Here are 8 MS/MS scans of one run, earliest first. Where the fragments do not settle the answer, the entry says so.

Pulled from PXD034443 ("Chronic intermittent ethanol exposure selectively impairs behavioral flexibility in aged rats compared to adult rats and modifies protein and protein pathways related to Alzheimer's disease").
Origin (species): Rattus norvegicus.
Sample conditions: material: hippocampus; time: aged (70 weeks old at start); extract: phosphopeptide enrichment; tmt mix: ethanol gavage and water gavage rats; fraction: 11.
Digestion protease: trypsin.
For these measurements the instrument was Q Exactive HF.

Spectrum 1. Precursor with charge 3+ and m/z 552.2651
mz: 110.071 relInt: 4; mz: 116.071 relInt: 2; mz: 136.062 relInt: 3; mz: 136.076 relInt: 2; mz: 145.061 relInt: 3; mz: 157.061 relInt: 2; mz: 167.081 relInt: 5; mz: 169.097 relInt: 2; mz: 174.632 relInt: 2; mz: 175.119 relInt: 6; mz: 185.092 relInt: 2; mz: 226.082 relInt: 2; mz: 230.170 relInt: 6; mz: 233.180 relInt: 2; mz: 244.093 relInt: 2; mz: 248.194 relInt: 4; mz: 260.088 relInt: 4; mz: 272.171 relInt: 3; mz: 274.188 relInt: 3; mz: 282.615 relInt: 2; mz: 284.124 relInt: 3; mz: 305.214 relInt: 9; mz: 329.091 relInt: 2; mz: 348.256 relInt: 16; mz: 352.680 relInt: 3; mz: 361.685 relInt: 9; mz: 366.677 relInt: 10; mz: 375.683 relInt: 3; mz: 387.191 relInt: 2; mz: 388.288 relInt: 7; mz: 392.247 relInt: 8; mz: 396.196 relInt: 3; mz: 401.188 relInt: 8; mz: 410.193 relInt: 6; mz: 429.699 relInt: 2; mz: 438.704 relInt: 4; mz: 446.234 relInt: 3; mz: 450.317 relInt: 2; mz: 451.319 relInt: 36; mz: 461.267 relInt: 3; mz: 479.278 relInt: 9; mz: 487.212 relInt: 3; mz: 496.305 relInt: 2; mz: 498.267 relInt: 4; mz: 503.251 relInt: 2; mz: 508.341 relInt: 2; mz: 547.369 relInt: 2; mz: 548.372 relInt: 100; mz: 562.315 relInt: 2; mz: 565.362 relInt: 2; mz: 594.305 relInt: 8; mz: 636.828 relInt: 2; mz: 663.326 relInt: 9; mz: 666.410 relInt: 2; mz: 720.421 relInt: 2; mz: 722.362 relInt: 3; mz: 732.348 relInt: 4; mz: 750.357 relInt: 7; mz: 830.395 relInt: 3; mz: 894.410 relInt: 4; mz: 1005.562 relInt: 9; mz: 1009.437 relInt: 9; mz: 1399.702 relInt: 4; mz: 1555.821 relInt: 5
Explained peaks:
y(1) +K[TMTpro]	451.319
y(2) +P	548.372
y(4) +GD	720.421
b(1) +[TMTpro]-S	392.247
b(2) +S	479.278
b(3) +D	594.305
b(2)-18	461.267
b(4)-98	663.326
b(5)-98	750.357
b(7)-98	894.410
b(8)-98	1009.437
internal SG	145.061
internal SGD	260.088
intact tag	305.214
Top hit: [TMTpro]-SSDS[Phospho]SSGDPK[TMTpro]
Reliability: moderate
Other contenders: [TMTpro]-SSDSS[Phospho]SGDPK[TMTpro] [very weak]
Source protein: Tight junction protein ZO-1 (Tjp1, A0A0G2K2P5)

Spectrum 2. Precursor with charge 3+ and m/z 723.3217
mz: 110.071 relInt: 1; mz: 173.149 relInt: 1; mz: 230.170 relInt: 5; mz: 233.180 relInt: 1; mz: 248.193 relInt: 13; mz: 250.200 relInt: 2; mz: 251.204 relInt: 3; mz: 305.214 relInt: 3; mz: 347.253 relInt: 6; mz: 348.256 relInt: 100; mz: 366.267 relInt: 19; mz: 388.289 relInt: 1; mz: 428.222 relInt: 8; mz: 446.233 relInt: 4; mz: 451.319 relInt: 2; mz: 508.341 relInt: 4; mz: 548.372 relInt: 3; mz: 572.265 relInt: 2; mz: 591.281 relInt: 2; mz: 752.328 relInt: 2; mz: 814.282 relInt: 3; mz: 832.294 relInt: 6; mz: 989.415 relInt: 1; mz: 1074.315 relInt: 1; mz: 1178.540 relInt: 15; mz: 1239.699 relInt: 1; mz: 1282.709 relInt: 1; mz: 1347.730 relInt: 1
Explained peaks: nothing assigned
Top hit: unknown

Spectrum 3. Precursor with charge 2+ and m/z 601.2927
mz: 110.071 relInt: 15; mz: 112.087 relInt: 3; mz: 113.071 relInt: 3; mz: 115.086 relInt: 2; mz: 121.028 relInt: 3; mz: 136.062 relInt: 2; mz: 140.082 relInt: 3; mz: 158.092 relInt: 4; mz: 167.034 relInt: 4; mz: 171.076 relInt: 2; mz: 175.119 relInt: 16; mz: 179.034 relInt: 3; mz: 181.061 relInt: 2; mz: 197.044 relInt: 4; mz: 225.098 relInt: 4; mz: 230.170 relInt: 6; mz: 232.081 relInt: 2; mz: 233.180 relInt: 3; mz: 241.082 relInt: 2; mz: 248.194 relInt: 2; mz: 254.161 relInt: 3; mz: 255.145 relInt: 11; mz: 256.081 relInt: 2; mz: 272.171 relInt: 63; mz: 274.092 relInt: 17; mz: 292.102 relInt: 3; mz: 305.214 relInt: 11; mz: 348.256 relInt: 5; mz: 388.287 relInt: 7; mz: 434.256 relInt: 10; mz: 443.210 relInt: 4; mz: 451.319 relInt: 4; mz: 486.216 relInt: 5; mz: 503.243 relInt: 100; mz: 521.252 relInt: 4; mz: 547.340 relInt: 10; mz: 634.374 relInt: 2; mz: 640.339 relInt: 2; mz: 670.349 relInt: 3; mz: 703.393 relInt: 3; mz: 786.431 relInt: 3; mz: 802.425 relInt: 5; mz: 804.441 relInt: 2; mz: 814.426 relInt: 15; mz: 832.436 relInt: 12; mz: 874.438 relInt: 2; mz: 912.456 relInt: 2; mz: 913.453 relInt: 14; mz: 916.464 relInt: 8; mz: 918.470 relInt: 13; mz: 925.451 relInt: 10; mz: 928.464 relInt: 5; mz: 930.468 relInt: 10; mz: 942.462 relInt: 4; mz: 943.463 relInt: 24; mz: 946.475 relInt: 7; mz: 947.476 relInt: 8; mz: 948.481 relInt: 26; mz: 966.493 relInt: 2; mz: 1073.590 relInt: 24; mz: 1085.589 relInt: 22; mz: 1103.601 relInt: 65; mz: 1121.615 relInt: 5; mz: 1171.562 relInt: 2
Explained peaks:
y(1) +R	175.119
y(2) +P	272.171
b(1) +[TMTpro]-E	434.256
b(2) +L	547.340
b(3) +S	634.374
y(1)-17	158.092
y(2)-18	254.161
y(2)-17	255.145
y(6)-98	670.349
b(4)-98	703.393
b(5)-98	832.436
R-17 immonium	112.087
intact tag	305.214
Top hit: [TMTpro]-ELSS[Phospho]EPR
Reliability: moderate
Other contenders: [TMTpro]-ELS[Phospho]SEPR [very weak]

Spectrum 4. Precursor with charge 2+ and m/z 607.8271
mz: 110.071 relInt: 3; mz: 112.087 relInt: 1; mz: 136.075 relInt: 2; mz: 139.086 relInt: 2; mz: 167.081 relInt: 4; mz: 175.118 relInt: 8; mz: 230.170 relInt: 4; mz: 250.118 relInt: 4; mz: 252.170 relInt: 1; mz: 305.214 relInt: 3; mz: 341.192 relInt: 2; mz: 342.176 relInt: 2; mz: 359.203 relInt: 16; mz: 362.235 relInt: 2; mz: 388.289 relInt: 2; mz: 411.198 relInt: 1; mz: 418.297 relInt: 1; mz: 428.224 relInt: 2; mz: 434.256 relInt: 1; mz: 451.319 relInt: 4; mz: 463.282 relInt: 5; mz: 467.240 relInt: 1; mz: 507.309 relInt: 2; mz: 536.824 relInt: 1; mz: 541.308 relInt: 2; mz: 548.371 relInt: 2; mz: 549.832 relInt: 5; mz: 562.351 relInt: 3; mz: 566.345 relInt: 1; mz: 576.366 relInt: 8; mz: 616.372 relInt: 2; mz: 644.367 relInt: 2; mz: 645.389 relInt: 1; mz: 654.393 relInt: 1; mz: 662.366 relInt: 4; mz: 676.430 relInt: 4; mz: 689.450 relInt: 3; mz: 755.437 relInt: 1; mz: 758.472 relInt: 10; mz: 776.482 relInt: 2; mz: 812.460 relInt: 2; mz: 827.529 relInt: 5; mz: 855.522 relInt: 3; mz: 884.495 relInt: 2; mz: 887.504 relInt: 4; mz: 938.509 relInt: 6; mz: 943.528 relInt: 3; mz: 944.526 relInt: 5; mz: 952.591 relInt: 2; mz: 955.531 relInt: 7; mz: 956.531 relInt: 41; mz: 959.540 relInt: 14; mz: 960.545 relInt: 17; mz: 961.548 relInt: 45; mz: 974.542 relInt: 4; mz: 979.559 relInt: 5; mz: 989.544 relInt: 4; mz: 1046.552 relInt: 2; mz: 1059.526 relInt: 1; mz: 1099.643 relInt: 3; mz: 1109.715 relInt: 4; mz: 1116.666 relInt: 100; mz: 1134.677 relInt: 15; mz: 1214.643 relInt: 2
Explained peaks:
y(1) +R	175.118
y(3) +PS	359.203
b(1) +[TMTpro]-G	362.235
b(2) +T	463.282
b(3) +I	576.366
b(4) +I	689.450
y(3)-18	341.192
y(3)-17	342.176
y(4)-98	428.224
y(5)-98	541.308
y(6)-98	654.393
y(7)-98	755.437
b(5)-98	758.472
b(6)-98	855.522
a(3)	548.371
parent	1214.643
R-17 immonium	112.087
intact tag	305.214
Top hit: [TMTpro]-GTIIS[Phospho]PSR
Reliability: strong
Other contenders: n/a
Elemental formula: C43[13C]7H89N12[15N]2O18P; Calculated monoisotopic mass: 1213.6392 Da; Precursor error: +0.3 ppm

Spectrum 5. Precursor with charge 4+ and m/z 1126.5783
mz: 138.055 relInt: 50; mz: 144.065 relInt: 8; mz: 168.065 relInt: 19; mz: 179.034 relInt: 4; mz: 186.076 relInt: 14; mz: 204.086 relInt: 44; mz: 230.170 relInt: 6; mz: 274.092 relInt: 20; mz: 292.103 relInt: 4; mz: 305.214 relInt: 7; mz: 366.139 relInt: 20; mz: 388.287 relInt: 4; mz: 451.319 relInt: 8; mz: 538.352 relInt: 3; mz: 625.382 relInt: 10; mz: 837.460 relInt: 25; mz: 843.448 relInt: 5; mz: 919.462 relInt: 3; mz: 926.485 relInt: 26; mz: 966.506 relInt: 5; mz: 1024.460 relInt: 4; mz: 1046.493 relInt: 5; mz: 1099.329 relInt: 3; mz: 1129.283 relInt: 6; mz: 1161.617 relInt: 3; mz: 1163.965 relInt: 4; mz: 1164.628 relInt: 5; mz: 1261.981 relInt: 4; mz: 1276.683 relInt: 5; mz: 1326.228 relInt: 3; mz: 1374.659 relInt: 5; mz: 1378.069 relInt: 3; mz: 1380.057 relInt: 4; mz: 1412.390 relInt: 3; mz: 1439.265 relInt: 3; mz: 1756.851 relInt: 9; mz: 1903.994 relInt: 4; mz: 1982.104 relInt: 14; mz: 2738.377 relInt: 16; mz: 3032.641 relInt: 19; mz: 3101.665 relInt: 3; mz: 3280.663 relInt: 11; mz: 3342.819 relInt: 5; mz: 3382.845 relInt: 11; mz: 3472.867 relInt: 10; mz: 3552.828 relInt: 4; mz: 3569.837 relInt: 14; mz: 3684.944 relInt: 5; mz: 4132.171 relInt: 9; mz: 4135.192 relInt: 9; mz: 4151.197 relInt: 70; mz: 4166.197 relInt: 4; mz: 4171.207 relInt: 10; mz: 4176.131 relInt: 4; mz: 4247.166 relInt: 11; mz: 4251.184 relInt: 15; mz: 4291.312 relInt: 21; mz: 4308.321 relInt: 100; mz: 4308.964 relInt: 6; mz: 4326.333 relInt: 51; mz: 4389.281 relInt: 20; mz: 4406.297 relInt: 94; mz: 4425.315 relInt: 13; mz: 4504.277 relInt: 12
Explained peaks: nothing assigned
Top hit: unidentified

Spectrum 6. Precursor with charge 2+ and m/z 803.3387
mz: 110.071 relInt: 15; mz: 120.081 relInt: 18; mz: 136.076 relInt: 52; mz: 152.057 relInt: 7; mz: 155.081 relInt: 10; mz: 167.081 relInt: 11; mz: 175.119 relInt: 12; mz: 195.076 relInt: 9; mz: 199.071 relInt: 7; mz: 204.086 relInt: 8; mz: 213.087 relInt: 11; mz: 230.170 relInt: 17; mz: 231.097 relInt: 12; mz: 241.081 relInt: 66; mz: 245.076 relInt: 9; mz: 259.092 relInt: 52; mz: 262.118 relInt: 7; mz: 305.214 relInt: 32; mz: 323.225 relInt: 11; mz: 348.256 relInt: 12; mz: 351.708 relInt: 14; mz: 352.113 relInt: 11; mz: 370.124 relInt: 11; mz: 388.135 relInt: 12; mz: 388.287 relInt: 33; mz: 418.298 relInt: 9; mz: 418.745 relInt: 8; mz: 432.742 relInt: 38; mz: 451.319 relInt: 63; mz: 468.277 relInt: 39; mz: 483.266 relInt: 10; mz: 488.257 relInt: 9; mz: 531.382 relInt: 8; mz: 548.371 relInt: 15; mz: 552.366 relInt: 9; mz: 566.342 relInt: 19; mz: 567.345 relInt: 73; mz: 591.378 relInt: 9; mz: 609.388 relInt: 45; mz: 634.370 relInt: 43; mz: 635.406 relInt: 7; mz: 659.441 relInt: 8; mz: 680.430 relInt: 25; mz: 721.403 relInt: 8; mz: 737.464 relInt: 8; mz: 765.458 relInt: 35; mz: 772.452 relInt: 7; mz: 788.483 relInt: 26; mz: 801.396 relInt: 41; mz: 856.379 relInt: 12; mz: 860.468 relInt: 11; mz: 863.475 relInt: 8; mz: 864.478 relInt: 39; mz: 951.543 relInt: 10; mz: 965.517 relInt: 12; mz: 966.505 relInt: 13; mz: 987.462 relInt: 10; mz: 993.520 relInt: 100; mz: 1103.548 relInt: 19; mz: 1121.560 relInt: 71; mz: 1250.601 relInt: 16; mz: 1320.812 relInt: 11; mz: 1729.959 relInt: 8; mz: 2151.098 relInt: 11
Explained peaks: nothing assigned
Top hit: no confident match

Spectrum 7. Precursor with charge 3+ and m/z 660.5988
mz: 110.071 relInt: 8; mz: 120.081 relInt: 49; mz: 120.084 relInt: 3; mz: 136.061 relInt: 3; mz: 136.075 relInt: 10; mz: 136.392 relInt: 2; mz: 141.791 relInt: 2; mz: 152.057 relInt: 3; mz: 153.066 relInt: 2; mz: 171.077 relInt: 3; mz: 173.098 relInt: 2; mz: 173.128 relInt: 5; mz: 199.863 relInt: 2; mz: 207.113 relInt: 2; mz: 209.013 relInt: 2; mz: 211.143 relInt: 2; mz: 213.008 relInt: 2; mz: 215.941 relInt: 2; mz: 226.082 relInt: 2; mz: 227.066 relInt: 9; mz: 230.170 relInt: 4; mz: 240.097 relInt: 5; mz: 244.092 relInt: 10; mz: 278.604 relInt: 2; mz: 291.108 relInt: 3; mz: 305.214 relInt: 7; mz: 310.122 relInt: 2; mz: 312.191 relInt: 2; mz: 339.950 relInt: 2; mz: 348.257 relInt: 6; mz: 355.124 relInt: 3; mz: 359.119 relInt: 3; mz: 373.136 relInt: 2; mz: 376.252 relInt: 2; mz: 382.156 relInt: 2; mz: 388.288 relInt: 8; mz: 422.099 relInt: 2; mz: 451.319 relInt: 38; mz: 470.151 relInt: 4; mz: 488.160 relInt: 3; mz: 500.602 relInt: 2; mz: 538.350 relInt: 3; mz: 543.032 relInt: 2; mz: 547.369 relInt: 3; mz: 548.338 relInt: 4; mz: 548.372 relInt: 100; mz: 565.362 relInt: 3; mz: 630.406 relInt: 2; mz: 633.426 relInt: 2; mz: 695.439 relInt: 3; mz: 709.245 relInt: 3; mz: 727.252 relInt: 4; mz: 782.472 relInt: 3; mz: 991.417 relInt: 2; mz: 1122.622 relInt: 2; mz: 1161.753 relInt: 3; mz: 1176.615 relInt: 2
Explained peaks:
y(1) +K[TMTpro]	451.319
y(2) +P	548.372
y(3) +F	695.439
y(4) +S	782.472
b(3) +[Acetyl]-SDQ	373.136
b(4) +D	488.160
b(2)-18	227.066
b(3)-18	355.124
b(4)-18	470.151
internal DQ	244.092
internal DQD	359.119
F immonium	120.081
intact tag	305.214
Top hit: [Acetyl]-SDQDS[Phospho]STS[Phospho]STSFPK[TMTpro]
Reliability: very weak
Other contenders: [Acetyl]-SDQDS[Phospho]S[Phospho]TSSTSFPK[TMTpro] [very weak]; [Acetyl]-SDQDS[Phospho]STSS[Phospho]TSFPK[TMTpro] [very weak]; [Acetyl]-SDQDSSTS[Phospho]S[Phospho]TSFPK[TMTpro] [very weak]

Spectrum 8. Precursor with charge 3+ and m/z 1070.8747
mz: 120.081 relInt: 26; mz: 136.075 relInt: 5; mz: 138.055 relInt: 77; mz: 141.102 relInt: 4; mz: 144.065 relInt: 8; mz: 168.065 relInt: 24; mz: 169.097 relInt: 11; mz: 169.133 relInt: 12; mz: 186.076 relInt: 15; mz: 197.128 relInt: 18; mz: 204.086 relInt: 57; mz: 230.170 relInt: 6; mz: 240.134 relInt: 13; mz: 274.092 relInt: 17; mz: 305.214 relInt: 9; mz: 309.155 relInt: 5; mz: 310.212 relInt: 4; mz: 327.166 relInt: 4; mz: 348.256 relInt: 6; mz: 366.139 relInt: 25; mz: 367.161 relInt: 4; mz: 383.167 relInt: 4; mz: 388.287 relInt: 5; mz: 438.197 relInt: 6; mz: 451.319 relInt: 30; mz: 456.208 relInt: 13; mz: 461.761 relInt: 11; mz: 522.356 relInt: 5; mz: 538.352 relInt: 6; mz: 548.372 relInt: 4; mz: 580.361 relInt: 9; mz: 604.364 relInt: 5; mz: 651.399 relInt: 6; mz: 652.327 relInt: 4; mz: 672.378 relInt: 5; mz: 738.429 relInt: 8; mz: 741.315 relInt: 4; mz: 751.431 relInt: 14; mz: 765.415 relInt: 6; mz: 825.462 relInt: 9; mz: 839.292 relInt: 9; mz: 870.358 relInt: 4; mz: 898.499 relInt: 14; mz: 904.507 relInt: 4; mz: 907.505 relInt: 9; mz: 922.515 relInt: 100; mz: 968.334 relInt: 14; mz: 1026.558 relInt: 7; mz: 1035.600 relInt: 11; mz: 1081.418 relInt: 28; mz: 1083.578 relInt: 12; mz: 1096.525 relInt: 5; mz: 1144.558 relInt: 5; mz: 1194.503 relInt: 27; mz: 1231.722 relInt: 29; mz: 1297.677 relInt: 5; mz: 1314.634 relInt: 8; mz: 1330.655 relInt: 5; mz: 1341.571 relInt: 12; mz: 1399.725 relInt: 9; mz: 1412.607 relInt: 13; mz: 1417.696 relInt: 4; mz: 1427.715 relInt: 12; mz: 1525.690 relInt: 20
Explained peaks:
y(1) +K[TMTpro]	451.319
y(2) +S	538.352
b(6)	922.515
b(7) +I	1035.600
y(20)-98(2+)	1297.677
F immonium	120.081
intact tag	305.214
Top hit: [TMTpro]-ITSNAMINAC[Carbamidomethyl]RDFLMLAQT[Phospho]HSK[TMTpro]
Reliability: very weak
Other contenders: [TMTpro]-ITS[Phospho]NAMINAC[Carbamidomethyl]RDFLMLAQTHSK[TMTpro] [very weak]